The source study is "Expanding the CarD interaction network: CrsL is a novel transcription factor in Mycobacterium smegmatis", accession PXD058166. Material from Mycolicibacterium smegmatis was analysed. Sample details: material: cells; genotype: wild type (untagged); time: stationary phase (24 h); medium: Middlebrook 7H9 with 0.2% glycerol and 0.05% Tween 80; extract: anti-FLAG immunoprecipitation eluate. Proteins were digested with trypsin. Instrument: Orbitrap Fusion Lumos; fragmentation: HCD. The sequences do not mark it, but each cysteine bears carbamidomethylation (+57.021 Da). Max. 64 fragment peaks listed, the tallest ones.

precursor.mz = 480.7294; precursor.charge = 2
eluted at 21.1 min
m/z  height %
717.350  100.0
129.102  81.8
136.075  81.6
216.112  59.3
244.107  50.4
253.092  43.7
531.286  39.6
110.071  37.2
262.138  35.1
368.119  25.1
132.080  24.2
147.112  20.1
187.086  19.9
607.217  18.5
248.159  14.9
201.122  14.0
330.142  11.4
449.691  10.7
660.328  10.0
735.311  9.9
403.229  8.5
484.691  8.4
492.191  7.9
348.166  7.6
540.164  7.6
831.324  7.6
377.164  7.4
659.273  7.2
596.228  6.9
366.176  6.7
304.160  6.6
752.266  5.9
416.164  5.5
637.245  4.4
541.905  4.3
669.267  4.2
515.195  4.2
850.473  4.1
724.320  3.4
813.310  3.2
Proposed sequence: GWGEGAVER
Assignment confidence: 99%
Close rivals: n/a
Theoretical neutral mass: 959.4461 Da; Precursor mass error: -1.9 ppm; Matched intensity: 33%; Backbone bonds with an ion: 5 of 8; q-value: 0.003; Order not fixed by the main ion series: G1-W2, G5-A6, E8-R9
Assigned peaks: 717.350 y7, 216.112 a2, 244.107 b2, 531.286 y5, 660.328 y6, 403.229 y3, 304.160 y2